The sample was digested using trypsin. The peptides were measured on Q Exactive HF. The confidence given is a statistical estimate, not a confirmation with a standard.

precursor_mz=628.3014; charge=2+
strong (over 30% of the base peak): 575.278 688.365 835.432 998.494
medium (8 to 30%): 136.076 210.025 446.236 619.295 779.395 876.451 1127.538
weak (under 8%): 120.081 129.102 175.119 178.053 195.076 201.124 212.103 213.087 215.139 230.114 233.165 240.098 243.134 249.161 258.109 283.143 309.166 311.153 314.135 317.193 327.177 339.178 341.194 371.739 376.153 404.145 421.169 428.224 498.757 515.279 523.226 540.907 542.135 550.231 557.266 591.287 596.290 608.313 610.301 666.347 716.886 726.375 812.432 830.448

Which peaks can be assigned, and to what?
y8+	998.494
y7+	835.432
y6+	688.365
y5+	575.278
prec-H2O++	619.295
y4+	446.236
Y immonium	136.076
y9+	1127.538
b2-H2O+	240.098
b3-NH3+	404.145
y5-H2O+	557.266
y3+	317.193
y1+	175.119
b4-H2O+	550.231
b3+	421.169
F immonium	120.081
a2+	230.114
b2+	258.109
y4-H2O+	428.224
internal IE-CO	215.139
internal IE	243.134

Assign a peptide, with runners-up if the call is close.
QEYFIEEAAR (prob. 99%)

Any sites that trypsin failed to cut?
Count: 0.

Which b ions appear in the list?
b2 and b3.